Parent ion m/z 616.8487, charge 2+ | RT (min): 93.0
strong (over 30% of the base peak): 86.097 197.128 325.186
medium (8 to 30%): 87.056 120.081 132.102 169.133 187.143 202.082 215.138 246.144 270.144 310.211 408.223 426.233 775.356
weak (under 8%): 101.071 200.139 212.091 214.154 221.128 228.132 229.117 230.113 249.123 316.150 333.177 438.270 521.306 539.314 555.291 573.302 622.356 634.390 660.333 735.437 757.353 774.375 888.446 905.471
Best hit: ITIPVQTFSNL 0.99
PTMs: none
Precursor error: +1.3 ppm
Share of listed intensity explained: 83%
Cleavages seen: 5 of 10
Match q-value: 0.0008
Taxon: Homo sapiens
Cleavage: one end was not made by the enzyme
Peak labels:
86.097: imm L/I
197.128: b2-H2O
325.186: int PVQ
120.081: imm F
310.211: b3-H2O
215.138: b2
202.082: int SN
426.233: int PVQT
187.143: a2
132.102: y1
246.144: y2
87.056: imm N
229.117: y2-NH3
249.123: int TF
888.446: y8-NH3
101.071: imm Q
573.302: int PVQTF
221.128: int TF-CO
333.177: y3
905.471: y8
316.150: y3-NH3
634.390: b6-H2O
230.113: int QT
660.333: int PVQTFS
228.132: y2-H2O
735.437: b7-H2O
438.270: int IPVQ

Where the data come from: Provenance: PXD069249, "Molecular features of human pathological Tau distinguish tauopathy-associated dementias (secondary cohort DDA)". Origin (species): Homo sapiens. The sample: material: brain tissue, Brodmann area 39; extract: sarkosyl-insoluble fraction; clinical group: Pick's disease. Proteins were digested with trypsin. Which instrument and fragmentation? Q Exactive HF and HCD.